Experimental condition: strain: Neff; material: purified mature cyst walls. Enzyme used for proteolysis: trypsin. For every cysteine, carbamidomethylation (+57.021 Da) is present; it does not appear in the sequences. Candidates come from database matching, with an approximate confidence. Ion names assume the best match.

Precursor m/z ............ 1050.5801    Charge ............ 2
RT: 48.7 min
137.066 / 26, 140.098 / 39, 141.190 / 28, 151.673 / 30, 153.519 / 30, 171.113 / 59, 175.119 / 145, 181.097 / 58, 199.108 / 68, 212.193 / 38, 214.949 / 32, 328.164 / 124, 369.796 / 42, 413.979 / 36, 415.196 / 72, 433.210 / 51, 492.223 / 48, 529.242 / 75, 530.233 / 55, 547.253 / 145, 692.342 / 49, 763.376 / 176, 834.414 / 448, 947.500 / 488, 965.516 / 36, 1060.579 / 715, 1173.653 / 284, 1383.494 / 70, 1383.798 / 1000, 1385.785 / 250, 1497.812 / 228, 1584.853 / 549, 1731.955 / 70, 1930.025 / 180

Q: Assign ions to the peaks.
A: y1 at 175.12; y4 at 492.22; y6 at 692.34; y7 at 763.38; y8 at 834.41; y9 at 947.50; y10 at 1060.58; y11 at 1173.65; y13 at 1383.80; y15 at 1584.85; y16 at 1731.96; y18 at 1930.03; y18++ at 965.52; b2 at 171.11; int. PT-H2O at 181.10; int. PT at 199.11; int. PTFS at 433.21; int. PTFSN at 547.25

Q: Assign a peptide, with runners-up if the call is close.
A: VAPTFSNPLLILAATVAMDR
Chance of being right: 0.99

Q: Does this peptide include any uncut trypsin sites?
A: Missed cleavages: none.